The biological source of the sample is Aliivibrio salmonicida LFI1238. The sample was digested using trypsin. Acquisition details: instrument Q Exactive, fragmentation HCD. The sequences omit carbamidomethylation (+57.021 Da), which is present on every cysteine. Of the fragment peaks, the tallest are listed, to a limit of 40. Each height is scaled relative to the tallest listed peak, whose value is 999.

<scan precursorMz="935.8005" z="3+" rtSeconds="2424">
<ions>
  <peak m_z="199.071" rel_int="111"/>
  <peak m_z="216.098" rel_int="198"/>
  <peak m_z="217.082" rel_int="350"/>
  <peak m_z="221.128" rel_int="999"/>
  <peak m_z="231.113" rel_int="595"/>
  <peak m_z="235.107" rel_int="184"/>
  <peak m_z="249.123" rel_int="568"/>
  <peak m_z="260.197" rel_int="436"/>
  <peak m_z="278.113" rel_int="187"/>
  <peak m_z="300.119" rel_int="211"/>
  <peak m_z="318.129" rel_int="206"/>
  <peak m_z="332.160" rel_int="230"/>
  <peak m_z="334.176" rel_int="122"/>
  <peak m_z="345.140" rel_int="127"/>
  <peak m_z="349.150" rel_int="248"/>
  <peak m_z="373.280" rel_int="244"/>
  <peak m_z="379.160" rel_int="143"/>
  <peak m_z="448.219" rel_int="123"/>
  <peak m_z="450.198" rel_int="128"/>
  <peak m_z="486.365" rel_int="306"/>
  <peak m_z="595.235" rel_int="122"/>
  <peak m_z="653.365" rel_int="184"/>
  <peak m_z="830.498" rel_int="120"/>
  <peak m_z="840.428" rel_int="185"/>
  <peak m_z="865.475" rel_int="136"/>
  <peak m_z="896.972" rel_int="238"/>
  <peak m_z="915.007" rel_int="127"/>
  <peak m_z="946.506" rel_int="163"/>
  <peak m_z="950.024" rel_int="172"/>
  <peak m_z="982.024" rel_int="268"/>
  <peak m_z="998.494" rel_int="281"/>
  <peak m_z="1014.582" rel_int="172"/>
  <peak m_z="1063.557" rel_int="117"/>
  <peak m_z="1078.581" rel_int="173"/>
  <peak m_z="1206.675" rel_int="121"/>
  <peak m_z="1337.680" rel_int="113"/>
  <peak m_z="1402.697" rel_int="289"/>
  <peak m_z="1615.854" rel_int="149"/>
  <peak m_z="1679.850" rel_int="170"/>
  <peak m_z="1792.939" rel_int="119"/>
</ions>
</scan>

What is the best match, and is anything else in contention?
FTTDTNYAVITDQEKTM(+15.99)TQDLLLK
Estimated probability: 0.99

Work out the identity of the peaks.
y(2) = 260.20 | y(3) = 373.28 | y(4) = 486.37 | y(7) = 830.50 | y(9) = 1078.58 | y(10) = 1206.68 | y(14) = 1679.85 | y(14)++ = 840.43 | y(15) = 1792.94 | y(15)++ = 896.97 | y(16)++ = 946.51 | y(17)++ = 982.02 | y(18)++ = 1063.56 | b(2) = 249.12 | y(9)-CH4SO = 1014.58 | y(14)-CH4SO = 1615.85 | y(17)-CH4SO++ = 950.02 | b(2)-H2O = 231.11 | b(3)-H2O = 332.16 | a(2) = 221.13 | TD-H2O internal = 199.07 | TN internal = 216.10 | TD internal = 217.08 | YA internal = 235.11 | NY internal = 278.11 | TTD-H2O internal = 300.12 | TTD internal = 318.13 | YAV internal = 334.18 | TDQ internal = 345.14 | NYA internal = 349.15 | TNY internal = 379.16 | NYAV internal = 448.22 | TNYA internal = 450.20